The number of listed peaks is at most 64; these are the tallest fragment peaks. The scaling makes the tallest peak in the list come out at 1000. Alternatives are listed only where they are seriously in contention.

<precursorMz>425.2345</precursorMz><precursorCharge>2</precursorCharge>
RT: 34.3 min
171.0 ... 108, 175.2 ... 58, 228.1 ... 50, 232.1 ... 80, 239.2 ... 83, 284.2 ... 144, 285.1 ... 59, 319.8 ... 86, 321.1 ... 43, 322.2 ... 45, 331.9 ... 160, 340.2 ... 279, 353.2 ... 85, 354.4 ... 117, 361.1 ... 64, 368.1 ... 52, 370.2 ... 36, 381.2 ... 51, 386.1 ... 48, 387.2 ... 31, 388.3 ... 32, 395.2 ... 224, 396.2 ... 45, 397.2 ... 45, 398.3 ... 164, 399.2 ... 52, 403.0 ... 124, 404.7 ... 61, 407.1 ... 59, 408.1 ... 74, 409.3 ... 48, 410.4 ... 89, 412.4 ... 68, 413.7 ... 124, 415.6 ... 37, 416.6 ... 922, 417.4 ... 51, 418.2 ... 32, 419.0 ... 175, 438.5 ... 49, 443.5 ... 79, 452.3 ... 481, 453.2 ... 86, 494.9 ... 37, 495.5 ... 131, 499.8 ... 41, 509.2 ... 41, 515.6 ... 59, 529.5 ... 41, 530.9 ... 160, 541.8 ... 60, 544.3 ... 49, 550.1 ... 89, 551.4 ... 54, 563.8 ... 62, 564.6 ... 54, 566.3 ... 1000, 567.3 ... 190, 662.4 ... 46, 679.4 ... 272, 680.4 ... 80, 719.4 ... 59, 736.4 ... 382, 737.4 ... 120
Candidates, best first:
- IGINGYGR: secure
Modifications: none | Precursor mass error: +4.7 ppm | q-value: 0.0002 | Measured neutral mass: 848.454 Da | Order not fixed by the main ion series: none
Annotated peaks: 566.3 -> y5+ | 416.6 -> p-H2O++ | 452.3 -> y4+ | 736.4 -> y7+ | 340.2 -> y6++ | 679.4 -> y6+ | 395.2 -> y3+ | 567.3 -> y5+ iso1 | 398.3 -> b4+ | 284.2 -> b3+ | 737.4 -> y7+ iso1 | 171.0 -> b2+ | 453.2 -> y4+ iso1 | 680.4 -> y6+ iso1 | 232.1 -> y2+ | 719.4 -> y7-NH3+ | 175.2 -> y1+ | 399.2 -> b4+ iso1 | 381.2 -> b4-NH3+ | 662.4 -> y6-NH3+ | 396.2 -> y3+ iso1

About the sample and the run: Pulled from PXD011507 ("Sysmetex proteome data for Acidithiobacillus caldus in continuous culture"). The analysed material came from Acidithiobacillus caldus. Sample details: strain: DSM 8584; genome: GCF_000175575.2; setting: axenic continuous culture, 38 °C; medium: Mackintosh basal salt medium with 5 mM potassium tetrathionate, pH 2.0. Digestion: trypsin. The instrument in this experiment was LTQ Orbitrap Elite; ions were fragmented by CID. Low-resolution MS/MS; allow 0.5 m/z on fragment masses.